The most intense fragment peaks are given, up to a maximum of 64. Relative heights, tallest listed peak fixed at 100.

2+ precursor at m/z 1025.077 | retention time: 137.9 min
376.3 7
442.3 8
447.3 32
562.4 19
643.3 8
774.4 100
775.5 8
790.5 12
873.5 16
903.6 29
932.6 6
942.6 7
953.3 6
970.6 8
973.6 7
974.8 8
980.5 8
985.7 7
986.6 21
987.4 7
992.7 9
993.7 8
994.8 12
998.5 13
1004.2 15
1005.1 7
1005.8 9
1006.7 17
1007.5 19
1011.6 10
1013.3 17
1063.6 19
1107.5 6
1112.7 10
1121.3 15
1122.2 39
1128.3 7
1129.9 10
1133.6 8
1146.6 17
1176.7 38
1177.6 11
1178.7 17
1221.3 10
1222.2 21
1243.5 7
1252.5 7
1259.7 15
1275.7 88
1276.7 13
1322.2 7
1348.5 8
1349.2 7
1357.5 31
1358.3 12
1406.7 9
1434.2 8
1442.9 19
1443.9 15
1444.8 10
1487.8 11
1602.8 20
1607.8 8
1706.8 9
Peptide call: (+229.16)-IVNSFLC(+57.02)LVPDDAK(+229.16), 99%
Modified residues: a TMT 6/10/11-plex tag on the N-terminus, carbamidomethylation on C7 and a TMT 6/10/11-plex tag on K14
Molecular formula: C87[13C]8H155N19[15N]2O26S
Calculated monoisotopic mass: 2048.1382 Da
Share of listed intensity explained: 53%
Cleavages seen: 11 of 13
Protein match: FHF complex subunit HOOK interacting protein 2A (FHIP2A, Q5W0V3)
Protein positions: 568-581
Protein's organism: Homo sapiens
Observed mass: 2048.139 Da
Ions assigned:
* 376.3 = y(1)
* 447.3 = y(2)
* 562.4 = y(3)
* 774.4 = y(5)
* 873.5 = y(6)
* 986.6 = y(7)
* 1146.6 = y(8)
* 1259.7 = y(9)
* 1406.7 = y(10)
* 1607.8 = y(12)
* 1706.8 = y(13)
* 442.3 = b(2)
* 643.3 = b(4)
* 790.5 = b(5)
* 903.6 = b(6)
* 1063.6 = b(7)
* 1176.7 = b(8)
* 1275.7 = b(9)
* 1487.8 = b(11)
* 1602.8 = b(12)
* 775.5 = y(5) isotope
* 987.4 = y(7) isotope
* 1177.6 = b(8) isotope
* 1276.7 = b(9) isotope

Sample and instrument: The sample was taken from Homo sapiens. Conditions of this sample: fraction: 5. Enzyme: trypsin. Which instrument and fragmentation? Orbitrap Fusion Lumos and CID. Fragment m/z values are accurate only to about 0.5.